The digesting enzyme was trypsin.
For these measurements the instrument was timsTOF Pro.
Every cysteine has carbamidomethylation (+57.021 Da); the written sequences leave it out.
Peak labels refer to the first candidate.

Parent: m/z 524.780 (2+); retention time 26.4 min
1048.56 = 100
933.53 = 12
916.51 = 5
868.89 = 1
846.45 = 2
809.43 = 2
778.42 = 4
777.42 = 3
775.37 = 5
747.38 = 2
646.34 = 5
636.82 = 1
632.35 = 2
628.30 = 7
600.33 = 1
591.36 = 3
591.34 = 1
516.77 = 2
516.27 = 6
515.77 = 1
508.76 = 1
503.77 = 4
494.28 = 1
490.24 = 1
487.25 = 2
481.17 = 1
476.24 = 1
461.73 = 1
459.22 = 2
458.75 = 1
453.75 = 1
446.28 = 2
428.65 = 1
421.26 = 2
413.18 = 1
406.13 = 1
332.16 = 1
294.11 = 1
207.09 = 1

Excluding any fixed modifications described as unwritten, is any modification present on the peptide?
No modifications to list.

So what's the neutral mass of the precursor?
It comes to 1047.545 Da, via (m/z − 1.00728) × 2.

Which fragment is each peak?
421.26,y_3
458.75,y_8-NH3++
515.77,prec-H2O++
516.27,prec-NH3++
591.36,y_5
628.30,b_6
747.38,a_7
775.37,b_7
777.42,y_7
916.51,y_8-NH3
933.53,y_8
1048.56,prec

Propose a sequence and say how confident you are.
DRGEGLFVR
Chance of being right: 0.99
Next best: n/a

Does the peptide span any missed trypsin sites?
1 missed, following R2.